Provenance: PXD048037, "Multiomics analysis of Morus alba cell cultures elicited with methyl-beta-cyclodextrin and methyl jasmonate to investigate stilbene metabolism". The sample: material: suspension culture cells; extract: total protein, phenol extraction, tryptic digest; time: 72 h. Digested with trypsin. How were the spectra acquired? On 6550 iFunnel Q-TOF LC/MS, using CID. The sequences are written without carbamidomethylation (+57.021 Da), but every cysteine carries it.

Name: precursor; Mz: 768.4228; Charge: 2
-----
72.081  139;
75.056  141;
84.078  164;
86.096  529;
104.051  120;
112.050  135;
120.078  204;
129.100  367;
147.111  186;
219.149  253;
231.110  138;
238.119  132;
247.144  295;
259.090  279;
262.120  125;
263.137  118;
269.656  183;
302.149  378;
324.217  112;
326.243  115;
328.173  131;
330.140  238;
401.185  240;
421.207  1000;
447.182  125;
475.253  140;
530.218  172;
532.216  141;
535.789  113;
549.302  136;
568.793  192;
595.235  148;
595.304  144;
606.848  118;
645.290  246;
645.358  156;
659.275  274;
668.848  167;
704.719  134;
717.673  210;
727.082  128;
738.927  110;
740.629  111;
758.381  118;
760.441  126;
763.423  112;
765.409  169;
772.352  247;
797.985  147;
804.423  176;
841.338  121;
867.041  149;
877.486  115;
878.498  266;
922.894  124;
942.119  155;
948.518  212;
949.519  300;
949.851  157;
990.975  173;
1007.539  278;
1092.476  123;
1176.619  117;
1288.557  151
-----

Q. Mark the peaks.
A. y4+ (421.207) | y5+ (549.302) | y7+ (763.423) | y8+ (877.486) | y9+ (948.518) | y11+ (1176.619) | y12++ (645.358) | b2+ (247.144) | b4+ (475.253) | b11++ (606.848) | a2+ (219.149) | immonium V (72.081) | immonium L/I (86.096) | immonium F (120.078)

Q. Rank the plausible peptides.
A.
1. FVIDIANTLKPASF (good, 90%)

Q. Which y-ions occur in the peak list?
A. y4, y5, y7, y8, y9, y11 and y12.

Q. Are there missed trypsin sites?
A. The peptide contains none.